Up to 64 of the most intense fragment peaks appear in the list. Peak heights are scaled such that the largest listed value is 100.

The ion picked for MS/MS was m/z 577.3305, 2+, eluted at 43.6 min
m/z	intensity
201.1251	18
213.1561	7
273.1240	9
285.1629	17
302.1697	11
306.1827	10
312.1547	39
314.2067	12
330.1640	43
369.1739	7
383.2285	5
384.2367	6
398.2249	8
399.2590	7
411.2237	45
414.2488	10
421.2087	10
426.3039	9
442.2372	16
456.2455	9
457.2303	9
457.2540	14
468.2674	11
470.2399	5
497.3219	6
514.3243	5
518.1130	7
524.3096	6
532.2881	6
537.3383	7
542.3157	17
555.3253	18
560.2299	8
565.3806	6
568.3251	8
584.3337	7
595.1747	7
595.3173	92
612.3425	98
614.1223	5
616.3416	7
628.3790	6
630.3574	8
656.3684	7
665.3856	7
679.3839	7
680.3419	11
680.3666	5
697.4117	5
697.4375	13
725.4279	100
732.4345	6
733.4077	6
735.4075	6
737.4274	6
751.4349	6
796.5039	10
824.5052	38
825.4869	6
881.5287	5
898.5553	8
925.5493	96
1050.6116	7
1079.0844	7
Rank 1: DLTVLGLGLD(-18.01)R, 0.85
Molecular formula: C51H88N14O16; Mass error: -3.3 ppm; Share of listed intensity explained: 65%; Cleavages seen: 6 of 10; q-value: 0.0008; Taxon: Caulobacter vibrioides; Neutral mass: 1152.646 Da
Ions assigned:
a2 201.13
a3 302.17
b3-H2O 312.15
int LTV 314.21
b3 330.16
b4-H2O 411.22
y4 442.24
a5 514.32
b5-H2O 524.31
b5 542.32
y5 555.33
p-H2O 2+ 568.33
y6-NH3 595.32
y6 612.34
y7 725.43
b8-H2O 751.43
y8 824.51
y9 925.55

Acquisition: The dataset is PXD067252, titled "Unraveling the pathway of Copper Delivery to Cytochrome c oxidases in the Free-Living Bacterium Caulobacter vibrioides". The material is from Caulobacter vibrioides NA1000. Sample details: strain: NA1000; material: whole cells. Enzyme used for proteolysis: trypsin. Measurements were performed with timsTOF Pro as the instrument.